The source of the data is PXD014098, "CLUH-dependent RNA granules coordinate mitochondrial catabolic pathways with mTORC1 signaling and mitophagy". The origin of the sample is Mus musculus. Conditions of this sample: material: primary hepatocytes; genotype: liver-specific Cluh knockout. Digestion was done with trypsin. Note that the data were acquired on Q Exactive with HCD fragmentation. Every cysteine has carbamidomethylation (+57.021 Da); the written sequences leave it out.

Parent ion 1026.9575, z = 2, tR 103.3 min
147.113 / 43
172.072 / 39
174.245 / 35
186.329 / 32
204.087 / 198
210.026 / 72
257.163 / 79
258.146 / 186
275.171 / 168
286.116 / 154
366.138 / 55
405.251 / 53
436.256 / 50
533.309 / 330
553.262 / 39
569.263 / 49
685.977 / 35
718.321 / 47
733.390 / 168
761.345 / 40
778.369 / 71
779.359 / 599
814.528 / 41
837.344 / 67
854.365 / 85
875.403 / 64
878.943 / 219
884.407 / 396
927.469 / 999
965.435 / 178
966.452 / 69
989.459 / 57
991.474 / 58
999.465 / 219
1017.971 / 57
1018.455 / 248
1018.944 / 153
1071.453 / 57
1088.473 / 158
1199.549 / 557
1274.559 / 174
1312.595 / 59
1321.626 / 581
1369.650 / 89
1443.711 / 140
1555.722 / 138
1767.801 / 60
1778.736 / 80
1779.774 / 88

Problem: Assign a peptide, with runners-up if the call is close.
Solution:
1) NGNPN[Deamidated]GEGLPHWPEYDQK (confident)

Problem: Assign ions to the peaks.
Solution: y1 at 147.113 | b2 at 172.072 | y2-H2O at 257.163 | y2-NH3 at 258.146 | y2 at 275.171 | b3 at 286.116 | b4-NH3 at 366.138 | y4 at 553.262 | y6-H2O at 761.345 | y13++ at 778.369 | y6 at 779.359 | b9-NH3 at 837.344 | b9 at 854.365 | y15-H2O++ at 875.403 | y15++ at 884.407 | y7 at 965.435 | parent-NH3++ at 1018.455 | b11-NH3 at 1071.453 | b11 at 1088.473 | y9 at 1199.549 | b12 at 1274.559 | y11 at 1369.650 | y13 at 1555.722 | y15 at 1767.801 | b16 at 1778.736

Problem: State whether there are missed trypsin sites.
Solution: No site was missed.

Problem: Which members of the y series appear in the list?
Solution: y1, y2, y4, y6, y7, y9, y11, y13 and y15.